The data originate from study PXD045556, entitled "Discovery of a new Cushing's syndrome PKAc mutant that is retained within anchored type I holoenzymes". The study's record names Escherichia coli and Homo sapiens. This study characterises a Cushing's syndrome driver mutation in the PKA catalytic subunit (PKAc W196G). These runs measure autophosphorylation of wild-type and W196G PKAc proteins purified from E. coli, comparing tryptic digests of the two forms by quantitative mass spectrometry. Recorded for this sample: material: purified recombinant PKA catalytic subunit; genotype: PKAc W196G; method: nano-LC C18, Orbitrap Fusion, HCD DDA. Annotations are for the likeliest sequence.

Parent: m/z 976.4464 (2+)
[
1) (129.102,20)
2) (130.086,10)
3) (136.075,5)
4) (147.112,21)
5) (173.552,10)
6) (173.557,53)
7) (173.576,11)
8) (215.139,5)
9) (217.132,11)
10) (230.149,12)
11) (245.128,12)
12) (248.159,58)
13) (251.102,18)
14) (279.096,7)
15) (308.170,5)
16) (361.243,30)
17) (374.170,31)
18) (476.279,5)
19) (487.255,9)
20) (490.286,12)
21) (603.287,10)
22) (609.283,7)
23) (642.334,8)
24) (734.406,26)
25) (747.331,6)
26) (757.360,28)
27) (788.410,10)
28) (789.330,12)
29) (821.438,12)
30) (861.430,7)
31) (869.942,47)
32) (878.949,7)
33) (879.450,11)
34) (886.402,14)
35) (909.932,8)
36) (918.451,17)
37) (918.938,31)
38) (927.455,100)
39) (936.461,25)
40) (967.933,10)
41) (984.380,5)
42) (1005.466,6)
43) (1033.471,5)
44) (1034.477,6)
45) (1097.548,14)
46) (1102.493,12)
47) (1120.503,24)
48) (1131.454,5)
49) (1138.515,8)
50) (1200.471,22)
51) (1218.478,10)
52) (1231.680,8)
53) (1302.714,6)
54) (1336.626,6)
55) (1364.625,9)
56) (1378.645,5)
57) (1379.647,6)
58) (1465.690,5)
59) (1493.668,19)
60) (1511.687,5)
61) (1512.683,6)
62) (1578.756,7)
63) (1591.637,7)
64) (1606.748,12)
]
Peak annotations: y1-18 at 129.102, y1-17 at 130.086, imm Y at 136.075, y1 at 147.112, internal LT at 215.139, internal PF-28 at 217.132, y2-18 at 230.149, internal PF at 245.128, y2 at 248.159, a2 at 251.102, b2 at 279.096, y3 at 361.243, internal PFE at 374.170, internal PFEL at 487.255, y4 at 490.286, b5 at 603.287, b11-98^2 at 609.283, y6 at 734.406, b13-98^2 at 747.331, b7-98 at 757.360, y14-98^2 at 788.410, y7 at 821.438, y15-98^2 at 869.942, b8-98 at 886.402, y15-18^2 at 909.932, p-98^2 at 927.455, p-17^2 at 967.933, b8 at 984.380, b9-98 at 1033.471, b9-98 iso1 at 1034.477, y9 at 1097.548, b10-98 at 1120.503, b9 at 1131.454, b10-18 at 1200.471, b10 at 1218.478, b12-98 at 1364.625, b13-98 at 1493.668, b13 at 1591.637, b14-98 at 1606.748
Plausible peptides:
1. DYPARAT[+79.9663]EFSPFELTK [99%]
Modifications: phosphorylation on T7
Precursor error: +0.9 ppm
Explained intensity: 71%
Backbone bonds with an ion: 10 of 15